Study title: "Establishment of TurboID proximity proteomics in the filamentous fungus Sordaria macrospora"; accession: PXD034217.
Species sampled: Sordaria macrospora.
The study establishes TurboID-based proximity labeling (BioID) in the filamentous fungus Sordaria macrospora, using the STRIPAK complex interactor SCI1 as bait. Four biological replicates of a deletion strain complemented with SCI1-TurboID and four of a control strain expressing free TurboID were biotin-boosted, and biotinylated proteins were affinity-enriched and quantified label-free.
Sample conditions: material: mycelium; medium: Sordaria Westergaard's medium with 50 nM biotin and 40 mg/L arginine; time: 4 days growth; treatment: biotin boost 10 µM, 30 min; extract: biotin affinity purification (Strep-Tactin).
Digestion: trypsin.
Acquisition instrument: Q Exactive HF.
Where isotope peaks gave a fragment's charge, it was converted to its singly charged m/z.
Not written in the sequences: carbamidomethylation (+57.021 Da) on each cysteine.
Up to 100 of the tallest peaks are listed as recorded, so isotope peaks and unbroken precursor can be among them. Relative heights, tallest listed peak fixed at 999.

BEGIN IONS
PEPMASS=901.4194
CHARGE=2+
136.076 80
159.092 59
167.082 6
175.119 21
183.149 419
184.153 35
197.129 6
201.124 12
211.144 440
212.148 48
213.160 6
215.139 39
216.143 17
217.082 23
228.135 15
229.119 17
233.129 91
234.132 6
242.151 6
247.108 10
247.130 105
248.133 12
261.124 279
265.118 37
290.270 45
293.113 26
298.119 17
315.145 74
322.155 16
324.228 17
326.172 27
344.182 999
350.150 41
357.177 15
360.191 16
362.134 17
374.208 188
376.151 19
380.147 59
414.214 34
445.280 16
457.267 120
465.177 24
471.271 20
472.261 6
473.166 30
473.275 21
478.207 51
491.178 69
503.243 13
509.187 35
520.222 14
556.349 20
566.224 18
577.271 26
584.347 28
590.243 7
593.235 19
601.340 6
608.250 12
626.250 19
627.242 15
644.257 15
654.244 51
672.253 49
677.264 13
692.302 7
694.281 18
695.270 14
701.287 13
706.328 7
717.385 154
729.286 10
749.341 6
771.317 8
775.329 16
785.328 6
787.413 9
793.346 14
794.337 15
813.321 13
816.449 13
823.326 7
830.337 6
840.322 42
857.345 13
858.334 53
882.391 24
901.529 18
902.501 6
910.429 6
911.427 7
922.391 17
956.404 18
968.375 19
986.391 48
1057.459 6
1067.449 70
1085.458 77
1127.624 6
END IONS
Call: EYTDYWQVPYLPLD 99%
Modifications: none
Elemental formula: C87H116N16O26
Precursor error: -0.2 ppm
Bond coverage: 9 of 13
Organism: Sordaria macrospora
Measured neutral mass: 1800.824 Da
Termini: one end was not made by the enzyme
Stretches of unproven order: E1-Y2, T3-D4, P9-Y10, L13-D14
Marked peaks: imm. Y at 136.076; imm. W at 159.092; int LP-CO at 183.149; int LP-CO iso1 at 184.153; int VP at 197.129; int LP at 211.144; int LP iso1 at 212.148; int TD at 217.082; int QV at 228.135; y2-H2O at 229.119; int PY-CO at 233.129; int PY-CO iso1 at 234.132; y2 at 247.130; y2 iso1 at 248.133; int PY at 261.124; a2 at 265.118; b2 at 293.113; int WQ at 315.145; int YW-CO at 322.155; int LPL at 324.228; y3-H2O at 326.172; y3 at 344.182; int YW at 350.150; int VPY at 360.191; int YTD-H2O at 362.134; int PYL at 374.208; b3-H2O at 376.151; int YTD at 380.147; int WQV at 414.214; y4 at 457.267; int DYW at 465.177; int VPYL at 473.275; int YWQ at 478.207; b4-H2O at 491.178; b4 at 509.187; int TDYW at 566.224; int PYLPL at 584.347; int DYWQ at 593.235; a5 at 644.257; b5-H2O at 654.244; b5 at 672.253; y6 at 717.385; y7 at 816.449; a6 at 830.337; b6-H2O at 840.322; b6 at 858.334; b7-H2O at 968.375; b7 at 986.391; a8 at 1057.459; b8-H2O at 1067.449; b8 at 1085.458